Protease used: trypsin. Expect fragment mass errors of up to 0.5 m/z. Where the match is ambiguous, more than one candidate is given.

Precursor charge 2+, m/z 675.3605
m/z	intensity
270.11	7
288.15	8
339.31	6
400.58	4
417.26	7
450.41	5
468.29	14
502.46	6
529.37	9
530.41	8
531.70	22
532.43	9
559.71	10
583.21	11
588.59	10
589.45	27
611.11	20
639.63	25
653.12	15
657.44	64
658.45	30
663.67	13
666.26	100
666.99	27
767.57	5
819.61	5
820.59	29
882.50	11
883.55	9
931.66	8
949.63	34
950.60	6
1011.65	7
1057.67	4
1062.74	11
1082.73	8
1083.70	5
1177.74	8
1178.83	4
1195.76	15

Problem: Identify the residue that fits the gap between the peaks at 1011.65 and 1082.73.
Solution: Difference 71.08, in line with alanine (A) (residue mass 71.04).

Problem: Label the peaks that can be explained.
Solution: 339.31 [y_3 +AIK[+8.0142]]; 468.29 [y_4 +E]; 583.21 [y_5 +D]; 820.59 [y_7 +K[+8.0142]T]; 949.63 [y_8 +E]; 1062.74 [y_9 +I]; 1177.74 [y_10 +D]; 288.15 [b_3 +ATD]; 767.57 [b_7]; 882.50 [b_8 +D]; 1011.65 [b_9 +E]; 1082.73 [b_10 +A]; 1195.76 [b_11 +I]; 450.41 [y_4-H2O]; 931.66 [y_8-H2O]; 270.11 [b_3-H2O]; 502.46 [a_5]; 589.45 [y_10(2+) or b_11-H2O(2+)]; 950.60 [y_8 M+1]; 1083.70 [b_10 M+1]; 1178.83 [y_10 M+1]

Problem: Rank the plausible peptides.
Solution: ATDIEK[+8.0142]TDEAIK[+8.0142] [secure, 99%]

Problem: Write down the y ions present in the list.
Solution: y3, y4, y5, y7, y8, y9 and y10.